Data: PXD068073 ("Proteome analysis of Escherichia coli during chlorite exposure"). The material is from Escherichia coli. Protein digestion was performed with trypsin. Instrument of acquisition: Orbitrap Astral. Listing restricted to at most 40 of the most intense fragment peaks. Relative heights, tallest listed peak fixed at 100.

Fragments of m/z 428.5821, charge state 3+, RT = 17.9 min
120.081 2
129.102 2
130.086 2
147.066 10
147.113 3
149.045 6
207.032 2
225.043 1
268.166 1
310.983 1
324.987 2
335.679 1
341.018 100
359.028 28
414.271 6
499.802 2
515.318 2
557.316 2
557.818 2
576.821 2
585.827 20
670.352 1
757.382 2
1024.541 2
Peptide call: LGDRVEVTPGLK, very high, 99%
Modifications: none; Monoisotopic mass: 1282.7245 Da; Precursor mass error: -0.0 ppm; Share of listed intensity explained: 23%; Bond coverage: 8 of 11; Source protein: Ribosomal large subunit pseudouridine synthase B (rluB, Q8X4Q8); Position in protein: 38-49; Taxon: Escherichia coli; Observed mass: 1282.724 Da
Ions assigned:
147.113,y1
414.271,y4
515.318,y5
499.802,y9^2
557.316,y10^2
585.827,y11^2
670.352,b6
335.679,b6^2
1024.541,b10
129.102,y1-H2O
130.086,y1-NH3
576.821,y11-H2O^2
268.166,int(PGL)
557.818,y10^2 M+1